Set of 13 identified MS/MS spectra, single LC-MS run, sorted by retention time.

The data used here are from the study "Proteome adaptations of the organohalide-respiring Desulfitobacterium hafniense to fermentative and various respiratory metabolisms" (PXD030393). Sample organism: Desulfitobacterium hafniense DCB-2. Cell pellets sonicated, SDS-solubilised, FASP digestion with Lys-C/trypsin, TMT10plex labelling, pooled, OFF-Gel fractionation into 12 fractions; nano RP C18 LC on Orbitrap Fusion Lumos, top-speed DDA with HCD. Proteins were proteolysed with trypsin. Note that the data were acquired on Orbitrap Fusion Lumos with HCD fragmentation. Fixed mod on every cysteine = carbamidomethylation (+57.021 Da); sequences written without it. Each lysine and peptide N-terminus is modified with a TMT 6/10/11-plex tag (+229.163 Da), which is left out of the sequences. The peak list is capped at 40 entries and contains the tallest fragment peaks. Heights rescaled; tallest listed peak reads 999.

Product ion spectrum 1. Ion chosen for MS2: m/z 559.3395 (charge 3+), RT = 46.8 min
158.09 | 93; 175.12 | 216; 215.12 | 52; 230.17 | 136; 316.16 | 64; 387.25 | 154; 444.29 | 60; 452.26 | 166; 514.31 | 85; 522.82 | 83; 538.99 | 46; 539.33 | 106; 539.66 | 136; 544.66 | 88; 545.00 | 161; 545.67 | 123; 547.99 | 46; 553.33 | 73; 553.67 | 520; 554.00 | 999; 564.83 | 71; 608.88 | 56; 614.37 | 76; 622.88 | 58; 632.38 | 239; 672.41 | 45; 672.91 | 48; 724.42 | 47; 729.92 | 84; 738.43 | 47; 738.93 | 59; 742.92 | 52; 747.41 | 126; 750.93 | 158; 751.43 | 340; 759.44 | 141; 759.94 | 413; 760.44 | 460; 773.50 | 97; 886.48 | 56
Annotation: 175.12 is y1 +R, 632.38 is y6, 747.41 is y7 +D, 452.26 is y8²⁺ +R, 773.50 is b3 +AKD, 387.25 is b3²⁺, 522.82 is b5²⁺ +RD, 622.88 is b7²⁺ +TV, 672.41 is b8²⁺ +V, 158.09 is y1-NH3, 215.12 is y2-NH3, 316.16 is y3-NH3, 514.31 is y5-NH3, 614.37 is y6-H2O, 886.48 is y8-NH3, 564.83 is b6-NH3²⁺, 553.33 is parent-H2O³⁺, 553.67 is parent-NH3³⁺, 230.17 is intact tag, 554.00 is parent-NH3³⁺ isotope, 672.91 is b8²⁺ isotope
Sequence: AKDRDTVVTGR (0.99)
Precursor mass error: +11.0 ppm; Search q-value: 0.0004; Source protein: Probable nitronate monooxygenase (Dhaf_3819, B8FRS5); Residues: 214-224; Taxon: Desulfitobacterium hafniense

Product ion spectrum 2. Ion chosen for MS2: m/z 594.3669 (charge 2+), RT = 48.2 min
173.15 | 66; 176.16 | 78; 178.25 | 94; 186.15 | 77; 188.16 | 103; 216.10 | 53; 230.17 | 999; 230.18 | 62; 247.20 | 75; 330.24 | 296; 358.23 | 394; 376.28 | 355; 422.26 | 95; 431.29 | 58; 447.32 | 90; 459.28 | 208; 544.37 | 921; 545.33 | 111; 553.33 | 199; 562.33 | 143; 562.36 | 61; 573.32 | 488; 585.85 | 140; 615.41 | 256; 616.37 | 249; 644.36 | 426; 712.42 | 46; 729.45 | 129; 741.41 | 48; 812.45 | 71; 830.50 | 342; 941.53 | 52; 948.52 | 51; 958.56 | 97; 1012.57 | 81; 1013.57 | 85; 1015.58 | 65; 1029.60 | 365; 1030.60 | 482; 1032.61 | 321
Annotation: 376.28 is y1 +K, 447.32 is y2 +A, 544.37 is y3 +P, 615.41 is y4 +A, 729.45 is y5 +N, 830.50 is y6 +T, 358.23 is b1 +Q, 459.28 is b2 +T, 573.32 is b3 +N, 644.36 is b4 +A, 741.41 is b5 +P, 812.45 is b6 +A, 712.42 is y5-NH3, 330.24 is a1, 431.29 is a2, 545.33 is a3, 616.37 is a4, 585.85 is parent-NH3²⁺, 216.10 is int(TN), 230.17 is intact tag
Sequence: QTNAPAK (0.99)
Precursor mass error: +9.8 ppm; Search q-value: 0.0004; Source protein: Protein translocase subunit SecE (secE, B8G1U8); Residues: 7-13; Taxon: Desulfitobacterium hafniense

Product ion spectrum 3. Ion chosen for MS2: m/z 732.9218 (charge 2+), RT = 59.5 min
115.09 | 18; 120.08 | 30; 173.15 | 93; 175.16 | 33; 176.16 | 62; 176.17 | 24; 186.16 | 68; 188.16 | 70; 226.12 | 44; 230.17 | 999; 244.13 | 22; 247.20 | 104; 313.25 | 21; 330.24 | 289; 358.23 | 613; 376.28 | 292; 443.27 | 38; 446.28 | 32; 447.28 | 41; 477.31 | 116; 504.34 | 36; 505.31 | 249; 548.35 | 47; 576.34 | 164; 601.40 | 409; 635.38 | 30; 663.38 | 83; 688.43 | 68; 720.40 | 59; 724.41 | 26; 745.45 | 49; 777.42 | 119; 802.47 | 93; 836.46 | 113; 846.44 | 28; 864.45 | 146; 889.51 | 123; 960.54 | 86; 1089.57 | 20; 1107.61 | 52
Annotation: 376.28 is y1 +K, 504.34 is y2 +Q, 601.40 is y3 +P, 688.43 is y4 +S, 745.45 is y5 +G, 802.47 is y6 +G, 889.51 is y7 +S, 960.54 is y8 +A, 1107.61 is y9 +F, 358.23 is b1 +Q, 505.31 is b2 +F, 576.34 is b3 +A, 663.38 is b4 +S, 720.40 is b5 +G, 777.42 is b6 +G, 864.45 is b7 +S, 1089.57 is b9 +PQ, 846.44 is b7-H2O, 330.24 is a1, 477.31 is a2, 548.35 is a3, 635.38 is a4, 836.46 is a7, 724.41 is parent-NH3²⁺, 226.12 is int(PQ), 120.08 is F immonium, 230.17 is intact tag
Sequence: QFASGGSPQK (0.99)
Precursor mass error: +10.4 ppm; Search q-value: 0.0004; Source protein: Small ribosomal subunit protein uS12 (rpsL, B8G1W1); Residues: 35-44; Taxon: Desulfitobacterium hafniense

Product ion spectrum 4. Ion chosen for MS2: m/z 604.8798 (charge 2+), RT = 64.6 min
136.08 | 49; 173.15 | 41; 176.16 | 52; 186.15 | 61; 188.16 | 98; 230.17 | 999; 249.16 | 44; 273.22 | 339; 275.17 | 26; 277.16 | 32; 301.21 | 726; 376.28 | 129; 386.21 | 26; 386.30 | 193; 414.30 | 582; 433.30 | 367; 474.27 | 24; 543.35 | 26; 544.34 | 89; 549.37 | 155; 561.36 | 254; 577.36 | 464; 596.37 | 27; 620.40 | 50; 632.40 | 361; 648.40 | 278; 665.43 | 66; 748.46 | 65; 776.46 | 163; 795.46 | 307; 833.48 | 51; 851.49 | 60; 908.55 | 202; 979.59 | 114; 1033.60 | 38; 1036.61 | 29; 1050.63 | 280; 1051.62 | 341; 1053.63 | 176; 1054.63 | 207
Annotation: 376.28 is y1 +K, 433.30 is y2 +G, 561.36 is y3 +Q, 632.40 is y4 +A, 795.46 is y5 +Y, 908.55 is y6 +L, 301.21 is b1 +A, 414.30 is b2 +L, 577.36 is b3 +Y, 648.40 is b4 +A, 776.46 is b5 +Q, 833.48 is b6 +G, 543.35 is y3-H2O, 544.34 is y3-NH3, 273.22 is a1, 386.30 is a2, 549.37 is a3, 620.40 is a4, 748.46 is a5, 596.37 is parent-NH3²⁺, 249.16 is int(LY-CO), 277.16 is int(LY), 136.08 is Y immonium, 230.17 is intact tag
Sequence: ALYAQGK (0.99)
Precursor mass error: +9.9 ppm; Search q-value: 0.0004; Source protein: Type I-B CRISPR-associated protein Cas8b/Csh1 (Dhaf_3939, B8FSG5); Residues: 542-548; Taxon: Desulfitobacterium hafniense

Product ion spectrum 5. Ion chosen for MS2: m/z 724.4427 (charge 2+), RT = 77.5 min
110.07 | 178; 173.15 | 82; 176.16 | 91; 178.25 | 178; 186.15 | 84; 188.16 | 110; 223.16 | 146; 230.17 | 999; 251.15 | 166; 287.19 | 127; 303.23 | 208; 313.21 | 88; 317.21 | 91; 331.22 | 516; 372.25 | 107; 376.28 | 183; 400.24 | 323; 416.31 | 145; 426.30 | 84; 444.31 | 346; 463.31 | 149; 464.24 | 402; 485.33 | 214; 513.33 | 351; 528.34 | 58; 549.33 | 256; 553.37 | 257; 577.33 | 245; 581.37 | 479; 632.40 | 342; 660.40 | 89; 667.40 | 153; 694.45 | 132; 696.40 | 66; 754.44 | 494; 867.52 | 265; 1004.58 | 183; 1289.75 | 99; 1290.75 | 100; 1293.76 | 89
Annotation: 376.28 is y1 +K, 463.31 is y2 +S, 667.40 is y4 +GF, 754.44 is y5 +S, 867.52 is y6 +I, 1004.58 is y7 +H, 331.22 is b1 +T, 444.31 is b2 +L, 581.37 is b3 +H, 694.45 is b4 +I, 426.30 is b2-H2O, 303.23 is a1, 416.31 is a2, 553.37 is a3, 223.16 is int(LH-CO), 251.15 is int(LH), 110.07 is H immonium, 230.17 is intact tag
Sequence: TLHISGFSK (0.99)
Precursor mass error: +7.5 ppm; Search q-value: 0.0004; Source protein: Aminotransferase (Dhaf_2403, B8FTJ7); Residues: 226-234; Taxon: Desulfitobacterium hafniense

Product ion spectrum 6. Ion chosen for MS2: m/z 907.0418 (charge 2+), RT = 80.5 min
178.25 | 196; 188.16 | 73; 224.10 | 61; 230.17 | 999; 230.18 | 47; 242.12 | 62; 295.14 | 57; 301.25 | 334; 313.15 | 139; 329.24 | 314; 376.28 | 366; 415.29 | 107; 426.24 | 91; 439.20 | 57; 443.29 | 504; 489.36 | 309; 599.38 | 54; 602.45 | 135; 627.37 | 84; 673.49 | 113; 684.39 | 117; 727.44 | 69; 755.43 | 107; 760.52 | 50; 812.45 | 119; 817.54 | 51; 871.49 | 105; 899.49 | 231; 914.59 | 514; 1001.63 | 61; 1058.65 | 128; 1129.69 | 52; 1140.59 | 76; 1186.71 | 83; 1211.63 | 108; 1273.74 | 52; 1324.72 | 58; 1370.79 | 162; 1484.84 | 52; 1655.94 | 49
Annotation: 376.28 is y1 +K, 489.36 is y2 +L, 602.45 is y3 +I, 673.49 is y4 +A, 760.52 is y5 +S, 817.54 is y6 +G, 914.59 is y7 +P, 1001.63 is y8 +S, 1058.65 is y9 +G, 1129.69 is y10 +A, 1186.71 is y11 +G, 1273.74 is y12 +S, 1370.79 is y13 +P, 1484.84 is y14 +N, 329.24 is b1 +V, 443.29 is b2 +N, 627.37 is b4 +PS, 684.39 is b5 +G, 755.43 is b6 +A, 812.45 is b7 +G, 899.49 is b8 +S, 1140.59 is b11 +PGS, 1211.63 is b12 +A, 1324.72 is b13 +I, 301.25 is a1, 415.29 is a2, 599.38 is a4, 727.44 is a6, 871.49 is a8, 224.10 is int(PSG-H2O), 242.12 is int(PSG), 313.15 is int(PSGA), 426.24 is int(PGSAI), 230.17 is intact tag
Sequence: VNPSGAGSPGSAILK (0.99)
Precursor mass error: +9.9 ppm; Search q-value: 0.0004; Source protein: Uncharacterized protein (Dhaf_1570, B8FP95); Residues: 362-376; Taxon: Desulfitobacterium hafniense

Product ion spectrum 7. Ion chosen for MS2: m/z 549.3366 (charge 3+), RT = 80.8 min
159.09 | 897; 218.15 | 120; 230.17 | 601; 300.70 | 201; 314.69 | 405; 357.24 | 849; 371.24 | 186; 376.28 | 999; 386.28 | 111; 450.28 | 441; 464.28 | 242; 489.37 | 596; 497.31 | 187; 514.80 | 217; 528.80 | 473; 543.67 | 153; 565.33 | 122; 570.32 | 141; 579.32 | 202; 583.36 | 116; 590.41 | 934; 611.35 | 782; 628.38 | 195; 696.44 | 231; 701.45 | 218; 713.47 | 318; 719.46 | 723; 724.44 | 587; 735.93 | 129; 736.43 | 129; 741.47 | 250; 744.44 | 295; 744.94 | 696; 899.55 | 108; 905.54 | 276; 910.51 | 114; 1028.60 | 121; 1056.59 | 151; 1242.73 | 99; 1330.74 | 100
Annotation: 376.28 is y1 +K, 489.37 is y2 +L, 590.41 is y3 +T, 719.46 is y4 +E, 905.54 is y5 +W, 386.28 is b1 +R, 628.38 is b3 +QN, 314.69 is b3²⁺, 741.47 is b4 +L, 371.24 is b4²⁺, 464.28 is b5²⁺ +W, 1056.59 is b6 +E, 528.80 is b6²⁺, 579.32 is b7²⁺ +T, 701.45 is y4-H2O, 1242.73 is y8-H2O, 497.31 is b2-NH3, 611.35 is b3-NH3, 724.44 is b4-NH3, 910.51 is b5-NH3, 570.32 is b7-H2O²⁺, 713.47 is a4, 1028.60 is a6, 543.67 is parent-NH3³⁺, 159.09 is W immonium, 230.17 is intact tag
Sequence: RQNLWETLK (0.99)
Precursor mass error: +9.9 ppm; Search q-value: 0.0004; Source protein: Uroporphyrinogen-III decarboxylase-like protein (Dhaf_2125, B8FS23); Residues: 5-13; Taxon: Desulfitobacterium hafniense

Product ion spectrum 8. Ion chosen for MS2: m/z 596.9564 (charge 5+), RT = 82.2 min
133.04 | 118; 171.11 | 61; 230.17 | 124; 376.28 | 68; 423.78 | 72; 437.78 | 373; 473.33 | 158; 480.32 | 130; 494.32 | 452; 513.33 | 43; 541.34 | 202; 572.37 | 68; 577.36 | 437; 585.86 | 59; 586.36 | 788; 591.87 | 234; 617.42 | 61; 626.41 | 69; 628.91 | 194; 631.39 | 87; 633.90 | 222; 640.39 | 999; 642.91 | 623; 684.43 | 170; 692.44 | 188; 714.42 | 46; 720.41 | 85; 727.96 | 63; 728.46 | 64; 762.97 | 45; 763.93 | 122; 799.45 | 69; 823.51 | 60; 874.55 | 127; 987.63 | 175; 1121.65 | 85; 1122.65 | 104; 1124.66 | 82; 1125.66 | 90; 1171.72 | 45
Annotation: 376.28 is y1 +K, 473.33 is y2 +P, 684.43 is y4 +PN, 541.34 is y8²⁺, 591.87 is y9²⁺ +T, 640.39 is y10²⁺ +P, 720.41 is y11²⁺ +C, 763.93 is y12²⁺ +S, 799.45 is y13²⁺ +A, 874.55 is b4, 437.78 is b4²⁺, 987.63 is b5 +I, 494.32 is b5²⁺, 1171.72 is b7 +PS, 586.36 is b7²⁺, 642.91 is b8²⁺ +L, 692.44 is b9²⁺ +V, 727.96 is b10²⁺ +A, 823.51 is y5-NH3, 631.39 is y10-H2O²⁺, 577.36 is b7-H2O²⁺, 633.90 is b8-H2O²⁺, 171.11 is int(VA), 133.04 is C(cam) immonium, 230.17 is intact tag, 728.46 is b10²⁺ isotope
Sequence: KGTEIPSLVASCPTGAIRPNPK (0.99)
Precursor mass error: +10.3 ppm; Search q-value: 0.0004; Source protein: Sulfite reductase, dissimilatory-type beta subunit (Dhaf_0253, B8G0Q2); Residues: 198-219; Taxon: Desulfitobacterium hafniense

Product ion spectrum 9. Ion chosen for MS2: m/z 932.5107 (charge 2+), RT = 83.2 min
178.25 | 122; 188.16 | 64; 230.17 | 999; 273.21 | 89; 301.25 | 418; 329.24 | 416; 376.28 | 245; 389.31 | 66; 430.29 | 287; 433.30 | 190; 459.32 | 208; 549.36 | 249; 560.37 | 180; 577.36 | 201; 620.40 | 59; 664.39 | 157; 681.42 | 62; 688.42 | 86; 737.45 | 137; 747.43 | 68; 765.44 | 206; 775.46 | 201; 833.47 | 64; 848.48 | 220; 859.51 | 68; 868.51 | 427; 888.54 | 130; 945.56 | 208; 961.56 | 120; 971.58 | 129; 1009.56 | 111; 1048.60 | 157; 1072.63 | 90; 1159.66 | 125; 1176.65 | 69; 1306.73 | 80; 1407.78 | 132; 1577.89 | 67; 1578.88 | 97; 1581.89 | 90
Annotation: 376.28 is y1 +K, 329.24 is b1 +V, 430.29 is b2 +T, 577.36 is b3 +F, 664.39 is b4 +S, 765.44 is b5 +T, 459.32 is y2-CH4SO, 560.37 is y3-CH4SO, 688.42 is y4-CH4SO, 775.46 is y5-CH4SO, 888.54 is y6-CH4SO, 747.43 is b5-H2O, 848.48 is b6-CH4SO, 961.56 is b7-CH4SO, 1048.60 is b8-CH4SO, 1176.65 is b9-CH4SO, 301.25 is a1, 549.36 is a3, 737.45 is a5, 230.17 is intact tag
Sequence: VTFSTM[Oxidation]LSQTM[Oxidation]K (0.99)
Precursor mass error: +9.7 ppm; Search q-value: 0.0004; Source protein: Flagellar hook protein FlgE (Dhaf_4124, B8FTP1); Residues: 39-50; Taxon: Desulfitobacterium hafniense

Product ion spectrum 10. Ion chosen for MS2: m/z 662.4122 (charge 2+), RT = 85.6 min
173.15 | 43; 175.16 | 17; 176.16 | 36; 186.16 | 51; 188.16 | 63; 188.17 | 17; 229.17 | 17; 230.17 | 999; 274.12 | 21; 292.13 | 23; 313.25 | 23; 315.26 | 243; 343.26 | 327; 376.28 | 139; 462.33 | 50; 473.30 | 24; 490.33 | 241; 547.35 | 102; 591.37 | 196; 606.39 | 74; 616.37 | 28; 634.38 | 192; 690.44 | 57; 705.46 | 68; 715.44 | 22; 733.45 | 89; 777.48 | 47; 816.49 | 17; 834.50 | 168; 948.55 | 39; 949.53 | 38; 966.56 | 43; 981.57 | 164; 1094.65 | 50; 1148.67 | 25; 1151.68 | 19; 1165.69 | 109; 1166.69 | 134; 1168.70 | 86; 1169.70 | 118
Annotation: 376.28 is y1 +K, 591.37 is y3 +TN, 690.44 is y4 +V, 777.48 is y5 +S, 981.57 is y7 +FG, 343.26 is b1 +L, 490.33 is b2 +F, 547.35 is b3 +G, 634.38 is b4 +S, 733.45 is b5 +V, 834.50 is b6 +T, 948.55 is b7 +N, 473.30 is y2-NH3, 616.37 is b4-H2O, 715.44 is b5-H2O, 816.49 is b6-H2O, 315.26 is a1, 462.33 is a2, 606.39 is a4, 705.46 is a5, 274.12 is int(FGS-H2O), 292.13 is int(FGS), 230.17 is intact tag
Sequence: LFGSVTNK (0.99)
Precursor mass error: +10.2 ppm; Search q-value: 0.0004; Source protein: Large ribosomal subunit protein bL9 (rplI, B8G0I9); Residues: 89-96; Taxon: Desulfitobacterium hafniense

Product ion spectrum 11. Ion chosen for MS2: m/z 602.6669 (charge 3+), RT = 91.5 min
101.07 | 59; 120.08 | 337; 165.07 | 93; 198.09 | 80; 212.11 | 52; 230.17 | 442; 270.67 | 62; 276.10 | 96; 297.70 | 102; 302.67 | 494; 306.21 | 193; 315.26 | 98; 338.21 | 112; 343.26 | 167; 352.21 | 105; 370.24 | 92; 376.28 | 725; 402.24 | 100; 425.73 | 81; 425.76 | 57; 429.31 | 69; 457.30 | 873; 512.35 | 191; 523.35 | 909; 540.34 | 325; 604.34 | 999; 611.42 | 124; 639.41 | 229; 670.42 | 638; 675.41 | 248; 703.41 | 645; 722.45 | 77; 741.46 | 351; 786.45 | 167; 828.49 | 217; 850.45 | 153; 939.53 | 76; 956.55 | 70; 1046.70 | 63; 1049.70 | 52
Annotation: 376.28 is y1 +K, 523.35 is y2 +F, 670.42 is y3 +F, 741.46 is y4 +A, 828.49 is y5 +S, 956.55 is y6 +Q, 343.26 is b1 +I, 457.30 is b2 +N, 604.34 is b3 +M[Oxidation], 703.41 is b4 +V, 850.45 is b5 +M[Oxidation], 939.53 is y6-NH3, 540.34 is b3-CH4SO, 639.41 is b4-CH4SO, 786.45 is b5-CH4SO, 315.26 is a1, 429.31 is a2, 675.41 is a4, 276.10 is int(M[Oxidation]Q), 101.07 is Q immonium, 120.08 is F immonium, 230.17 is intact tag
Sequence: INM[Oxidation]VM[Oxidation]QSAFFK (0.99)
Precursor mass error: +9.3 ppm; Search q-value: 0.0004

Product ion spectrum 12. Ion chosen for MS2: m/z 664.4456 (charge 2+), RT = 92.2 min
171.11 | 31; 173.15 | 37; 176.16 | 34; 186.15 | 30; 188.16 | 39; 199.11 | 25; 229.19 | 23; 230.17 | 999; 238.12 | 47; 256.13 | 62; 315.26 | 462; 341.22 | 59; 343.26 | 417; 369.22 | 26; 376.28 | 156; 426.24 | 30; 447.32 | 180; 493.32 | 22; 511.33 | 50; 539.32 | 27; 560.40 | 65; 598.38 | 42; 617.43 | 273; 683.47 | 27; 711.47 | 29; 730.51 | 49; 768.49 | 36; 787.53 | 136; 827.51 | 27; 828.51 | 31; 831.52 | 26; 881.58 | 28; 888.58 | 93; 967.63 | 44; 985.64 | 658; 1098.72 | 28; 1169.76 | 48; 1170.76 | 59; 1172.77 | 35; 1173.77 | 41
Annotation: 376.28 is y1 +K, 447.32 is y2 +A, 560.40 is y3 +L, 617.43 is y4 +G, 730.51 is y5 +I, 787.53 is y6 +G, 888.58 is y7 +T, 985.64 is y8 +P, 493.32 is y8²⁺, 343.26 is b1 +I, 598.38 is b4 +PTG, 711.47 is b5 +I, 768.49 is b6 +G, 881.58 is b7 +L, 967.63 is y8-H2O, 315.26 is a1, 683.47 is a5, 171.11 is int(GI), 199.11 is int(PT), 238.12 is int(PTG-H2O), 256.13 is int(PTG), 341.22 is int(GIGL), 369.22 is int(PTGI), 426.24 is int(PTGIG), 539.32 is int(PTGIGL), 230.17 is intact tag
Sequence: IPTGIGLAK (0.99)
Precursor mass error: +9.5 ppm; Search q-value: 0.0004; Source protein: Ribonuclease 3 (rnc, B8FRR9); Residues: 32-40; Taxon: Desulfitobacterium hafniense

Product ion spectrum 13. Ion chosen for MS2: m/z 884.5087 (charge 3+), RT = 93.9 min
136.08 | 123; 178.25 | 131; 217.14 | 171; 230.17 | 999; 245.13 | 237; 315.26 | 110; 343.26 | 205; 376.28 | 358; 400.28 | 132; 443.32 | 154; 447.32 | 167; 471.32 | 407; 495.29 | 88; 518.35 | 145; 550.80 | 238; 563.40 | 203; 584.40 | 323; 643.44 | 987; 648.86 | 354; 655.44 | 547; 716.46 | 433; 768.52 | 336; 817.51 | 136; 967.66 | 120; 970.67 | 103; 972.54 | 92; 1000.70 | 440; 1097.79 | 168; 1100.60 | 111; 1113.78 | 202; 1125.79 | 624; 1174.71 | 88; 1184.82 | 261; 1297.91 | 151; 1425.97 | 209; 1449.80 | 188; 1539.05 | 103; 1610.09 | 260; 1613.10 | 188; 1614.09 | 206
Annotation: 376.28 is y1 +K, 447.32 is y2 +A, 518.35 is y3 +A, 716.46 is y5 +PT, 817.51 is y6 +T, 1174.71 is y9 +PFI, 972.54 is b7, 1100.60 is b8 +Q, 550.80 is b8²⁺, 648.86 is b10-H2O²⁺, 136.08 is Y immonium, 230.17 is intact tag
Sequence: RPDTTATQLTYPFITPTAAK (0.90)
Precursor mass error: +11.6 ppm; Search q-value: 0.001; Source protein: CRISPR-associated protein Cas5 (Dhaf_3937, B8FSG3); Residues: 17-36; Taxon: Desulfitobacterium hafniense